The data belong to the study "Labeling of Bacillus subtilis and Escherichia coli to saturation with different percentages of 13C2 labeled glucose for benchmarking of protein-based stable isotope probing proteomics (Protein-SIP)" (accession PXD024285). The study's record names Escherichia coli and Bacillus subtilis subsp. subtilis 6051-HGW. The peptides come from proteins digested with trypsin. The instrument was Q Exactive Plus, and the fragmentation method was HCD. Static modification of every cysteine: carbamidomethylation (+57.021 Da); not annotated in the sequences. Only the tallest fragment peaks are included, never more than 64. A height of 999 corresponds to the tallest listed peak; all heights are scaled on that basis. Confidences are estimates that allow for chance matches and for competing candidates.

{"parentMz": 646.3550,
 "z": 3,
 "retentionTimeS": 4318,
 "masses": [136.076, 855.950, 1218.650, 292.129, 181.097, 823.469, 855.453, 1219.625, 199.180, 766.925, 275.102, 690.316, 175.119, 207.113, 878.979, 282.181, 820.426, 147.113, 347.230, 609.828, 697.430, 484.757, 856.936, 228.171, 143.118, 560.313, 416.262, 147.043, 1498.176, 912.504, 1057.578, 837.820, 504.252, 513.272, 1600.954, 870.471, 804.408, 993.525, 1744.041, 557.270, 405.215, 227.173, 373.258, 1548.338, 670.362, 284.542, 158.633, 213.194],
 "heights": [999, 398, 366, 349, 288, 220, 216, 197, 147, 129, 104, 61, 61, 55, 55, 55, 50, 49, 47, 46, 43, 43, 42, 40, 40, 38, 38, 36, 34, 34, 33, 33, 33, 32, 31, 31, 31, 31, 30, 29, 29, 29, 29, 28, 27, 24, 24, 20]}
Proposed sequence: YQISVKPQGYQQAVTVK, 0.90
PTMs: none | Chemical formula: C88H141N23O26 | Monoisotopic mass: 1936.0418 Da | Share of listed intensity explained: 51% | Backbone bonds with an ion: 5 of 16 | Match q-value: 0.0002 | From protein: Outer membrane protein assembly factor BamC (bamC, P0A903) | Residues: 161-177 | Organism: Escherichia coli | Observed mass: 1936.043 Da | Residues whose order the peaks leave open: Y1-Q2, S4-K6, P7-V14, T15-V16
Interpreted peaks: {"immonium Y": 136.076, "y1": 147.113, "y2-H2O": 228.171, "b2-NH3": 275.102, "b2": 292.129, "y3": 347.230, "b3": 405.215, "y11++": 609.828, "y14++": 766.925, "y15++": 823.469, "y16-NH3++": 878.979, "y11": 1218.650}